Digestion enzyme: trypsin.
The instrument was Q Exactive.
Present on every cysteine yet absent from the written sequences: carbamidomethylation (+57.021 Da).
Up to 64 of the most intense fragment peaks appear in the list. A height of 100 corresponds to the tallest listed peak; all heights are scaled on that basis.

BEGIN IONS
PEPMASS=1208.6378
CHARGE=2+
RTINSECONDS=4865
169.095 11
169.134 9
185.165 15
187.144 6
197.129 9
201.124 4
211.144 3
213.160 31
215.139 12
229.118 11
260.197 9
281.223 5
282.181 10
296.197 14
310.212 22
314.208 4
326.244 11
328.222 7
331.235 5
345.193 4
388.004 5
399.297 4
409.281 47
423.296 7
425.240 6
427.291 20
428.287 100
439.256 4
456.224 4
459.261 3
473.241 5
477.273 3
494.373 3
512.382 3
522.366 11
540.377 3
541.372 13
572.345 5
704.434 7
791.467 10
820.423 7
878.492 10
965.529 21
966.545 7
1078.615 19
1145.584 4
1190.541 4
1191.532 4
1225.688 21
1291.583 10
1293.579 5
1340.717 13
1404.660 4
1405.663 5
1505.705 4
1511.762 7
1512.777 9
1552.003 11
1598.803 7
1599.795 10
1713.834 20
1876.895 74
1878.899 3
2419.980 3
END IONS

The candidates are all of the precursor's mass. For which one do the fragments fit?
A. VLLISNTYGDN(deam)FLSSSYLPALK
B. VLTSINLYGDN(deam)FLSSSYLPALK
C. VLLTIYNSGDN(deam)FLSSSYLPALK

Which one? C, VLLTIYNSGDN(deam)FLSSSYLPALK. b and y ions matched in the spectrum: 14 for A, 14 for B and 19 for C.

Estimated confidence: 95%
Assigned peaks: 260.197 [y_2+] | 331.235 [y_3+] | 428.287 [y_4+] | 541.372 [y_5+] | 704.434 [y_6+] | 791.467 [y_7+] | 878.492 [y_8+] | 965.529 [y_9+] | 1078.615 [y_10+] | 1225.688 [y_11+] | 1340.717 [y_12+] | 1512.777 [y_14+] | 1599.795 [y_15+] | 1713.834 [y_16+] | 1876.895 [y_17+] | 213.160 [b_2+] | 326.244 [b_3+] | 427.291 [b_4+] | 540.377 [b_5+] | 314.208 [y_3-NH3+] | 409.281 [b_4-H2O+] | 522.366 [b_5-H2O+] | 185.165 [a_2+] | 399.297 [a_4+] | 512.382 [a_5+] | 187.144 [internal-LT-CO] | 197.129 [internal-LT-H2O] | 201.124 [internal-LS] | 211.144 [internal-LP] | 215.139 [internal-LT] | 282.181 [internal-LPA] | 310.212 [internal-LLT-H2O] | 328.222 [internal-LLT]